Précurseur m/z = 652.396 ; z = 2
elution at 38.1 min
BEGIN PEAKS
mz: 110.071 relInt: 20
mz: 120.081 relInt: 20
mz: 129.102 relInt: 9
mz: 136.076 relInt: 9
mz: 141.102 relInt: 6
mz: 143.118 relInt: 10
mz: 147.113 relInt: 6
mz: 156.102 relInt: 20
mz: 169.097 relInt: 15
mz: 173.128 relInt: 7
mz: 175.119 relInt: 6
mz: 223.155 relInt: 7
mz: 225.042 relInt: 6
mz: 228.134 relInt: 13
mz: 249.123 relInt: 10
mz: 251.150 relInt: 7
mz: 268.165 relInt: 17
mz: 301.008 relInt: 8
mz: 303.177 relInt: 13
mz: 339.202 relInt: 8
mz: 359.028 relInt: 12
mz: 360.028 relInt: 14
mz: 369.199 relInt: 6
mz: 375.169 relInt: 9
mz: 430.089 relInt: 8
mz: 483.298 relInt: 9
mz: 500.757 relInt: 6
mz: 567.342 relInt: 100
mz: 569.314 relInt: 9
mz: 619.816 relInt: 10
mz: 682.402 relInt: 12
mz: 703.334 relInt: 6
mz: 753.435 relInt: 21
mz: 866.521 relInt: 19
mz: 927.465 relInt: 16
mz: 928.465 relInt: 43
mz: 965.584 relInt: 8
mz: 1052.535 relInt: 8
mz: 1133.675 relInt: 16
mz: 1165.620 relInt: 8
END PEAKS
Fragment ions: 175.119 -> y1; 369.199 -> y3; 569.314 -> y4; 682.402 -> y5; 753.435 -> y6; 866.521 -> y7; 965.584 -> y8; 483.298 -> y8 2+; 1133.675 -> y10; 567.342 -> y10 2+; 268.165 -> b3; 339.202 -> b4; 143.118 -> a2; 141.102 -> int. PA-CO; 169.097 -> int. PA; 110.071 -> H immonium
Putative peptide: AVPAVLAIK[+72.0211]HGR
P(correct): 90%
Alternatives: n/a
Modifications: lactylation on K9 | Elemental formula: C59H102N18O15 | Theoretical neutral mass: 1302.7772 Da | Explained intensity: 51%

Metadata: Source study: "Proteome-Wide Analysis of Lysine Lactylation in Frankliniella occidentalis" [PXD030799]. The biological source of the sample is Frankliniella sp. BIOUG14947-G11. Recorded for this sample: material: whole insect; extract: anti-lactyllysine immunoaffinity enrichment. Enzymatic digestion was performed using trypsin. Mass spectrometer Q Exactive HF, fragmentation HCD.